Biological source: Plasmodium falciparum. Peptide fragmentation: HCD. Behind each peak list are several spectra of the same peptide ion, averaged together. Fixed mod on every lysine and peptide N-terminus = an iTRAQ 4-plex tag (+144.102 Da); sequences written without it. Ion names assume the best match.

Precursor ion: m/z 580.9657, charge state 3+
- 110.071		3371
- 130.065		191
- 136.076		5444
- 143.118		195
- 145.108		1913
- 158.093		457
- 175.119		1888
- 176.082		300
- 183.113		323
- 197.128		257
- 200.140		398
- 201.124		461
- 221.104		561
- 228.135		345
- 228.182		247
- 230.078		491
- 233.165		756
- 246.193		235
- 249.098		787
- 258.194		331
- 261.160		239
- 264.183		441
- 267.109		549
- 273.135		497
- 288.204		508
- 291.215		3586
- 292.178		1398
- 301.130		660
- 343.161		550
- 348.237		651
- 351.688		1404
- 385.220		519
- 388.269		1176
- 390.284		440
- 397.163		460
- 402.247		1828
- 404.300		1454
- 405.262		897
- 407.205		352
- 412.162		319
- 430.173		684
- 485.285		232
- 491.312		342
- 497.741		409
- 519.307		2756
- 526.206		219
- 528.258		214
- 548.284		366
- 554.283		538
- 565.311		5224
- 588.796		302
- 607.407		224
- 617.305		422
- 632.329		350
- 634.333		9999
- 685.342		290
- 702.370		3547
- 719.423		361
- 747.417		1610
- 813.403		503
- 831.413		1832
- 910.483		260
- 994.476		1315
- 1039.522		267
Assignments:
y1 +R: 175.119
y2 +I: 288.204
y3 +N: 402.247
y4 +Y: 565.311
y5 +H: 702.370
y5++: 351.688
y6 +E: 831.413
y7 +Y: 994.476
y7++: 497.741
y8++ +I: 554.283
b1 +F: 292.178
b2 +I: 405.262
b3 +N: 519.307
b4 +D: 634.333
b5 +I: 747.417
b6 +Y: 910.483
b7 +E: 1039.522
b8++ +H: 588.796
y1-NH3: 158.093
y3-NH3: 385.220
y4-NH3: 548.284
y5-NH3: 685.342
y6-H2O: 813.403
y6-H2O++: 407.205
b4-NH3: 617.305
a1: 264.183
a3: 491.312
a5: 719.423
int. IN-CO: 200.140
int. IN: 228.135
int. ND: 230.078
int. EH-H2O: 249.098
int. EH: 267.109
int. HY-CO: 273.135
int. HY: 301.130
int. IND: 343.161
int. YEH-H2O: 412.162
int. YEH: 430.173
int. HYNI: 528.258
imm. H: 110.071
imm. Y: 136.076
tag ion: 145.108
Shortlist:
1. FINDIYEHYNIR - very strong
Modifications: only the fixed ones | Calculated mass: 1739.8753 Da | Share of listed intensity explained: 81% | Bond coverage: 11 of 11 | Residues whose order the peaks leave open: none